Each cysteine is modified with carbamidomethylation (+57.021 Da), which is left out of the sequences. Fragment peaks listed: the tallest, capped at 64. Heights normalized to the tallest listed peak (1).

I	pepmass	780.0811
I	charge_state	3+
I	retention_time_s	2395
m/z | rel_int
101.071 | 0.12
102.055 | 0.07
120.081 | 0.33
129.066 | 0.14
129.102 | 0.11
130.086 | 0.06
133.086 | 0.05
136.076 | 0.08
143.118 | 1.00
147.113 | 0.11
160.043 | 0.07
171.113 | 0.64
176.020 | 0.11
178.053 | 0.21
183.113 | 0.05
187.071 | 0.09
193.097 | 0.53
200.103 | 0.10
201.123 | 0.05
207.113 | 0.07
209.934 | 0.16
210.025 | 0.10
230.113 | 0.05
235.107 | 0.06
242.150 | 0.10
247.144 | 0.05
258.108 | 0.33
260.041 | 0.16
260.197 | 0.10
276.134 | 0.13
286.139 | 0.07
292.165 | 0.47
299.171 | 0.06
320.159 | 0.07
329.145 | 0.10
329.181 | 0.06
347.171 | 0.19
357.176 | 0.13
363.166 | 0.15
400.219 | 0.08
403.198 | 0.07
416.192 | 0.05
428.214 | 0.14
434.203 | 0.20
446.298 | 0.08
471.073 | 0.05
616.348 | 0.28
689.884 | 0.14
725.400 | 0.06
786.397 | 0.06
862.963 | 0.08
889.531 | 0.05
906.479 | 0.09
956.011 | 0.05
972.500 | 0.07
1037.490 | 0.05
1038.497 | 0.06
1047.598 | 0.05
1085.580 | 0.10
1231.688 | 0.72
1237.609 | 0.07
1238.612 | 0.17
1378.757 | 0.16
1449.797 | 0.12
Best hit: AVAGEVSFQAFPSSASKLDSVLK - confident
Molecular formula: C105H168N26O34
Calculated monoisotopic mass: 2337.2216 Da
Error: -0.1 ppm
Explained intensity: 68%
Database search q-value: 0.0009
Observed mass: 2337.221 Da
Order taken from the database: A1-V2, F8-Q9, P12-S13, S14-A15, S16-D19, S20-V21
Ions assigned: 101.071: imm Q | 102.055: imm E | 120.081: imm F | 129.066: int. AG | 129.102: y1-H2O | 130.086: y1-NH3 | 143.118: a2 | 147.113: y1 | 171.113: b2 | 187.071: int. GE | 200.103: int. QA | 207.113: int. SF-CO | 235.107: int. SF | 242.150: b3 | 258.108: int. AGE | 260.197: y2 | 276.134: int. FQ | 286.139: int. GEV | 299.171: b4 | 347.171: int. FQA | 357.176: int. VAGE | 363.166: int. SFQ | 400.219: a5 | 403.198: int. AFPS | 428.214: b5 | 434.203: int. SFQA | 446.298: y4 | 616.348: y12++ | 689.884: y13++ | 725.400: y14++ | 862.963: y16++ | 889.531: y8 | 906.479: y17++ | 956.011: y18++ | 1047.598: y10 | 1231.688: y12 | 1378.757: y13 | 1449.797: y14

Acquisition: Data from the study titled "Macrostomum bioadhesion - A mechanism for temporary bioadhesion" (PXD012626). The sample derives from Macrostomum lignano. Sample details: strain: DV1; material: adhesive footprints. Enzyme: trypsin. How were the spectra acquired? On Q Exactive, using HCD.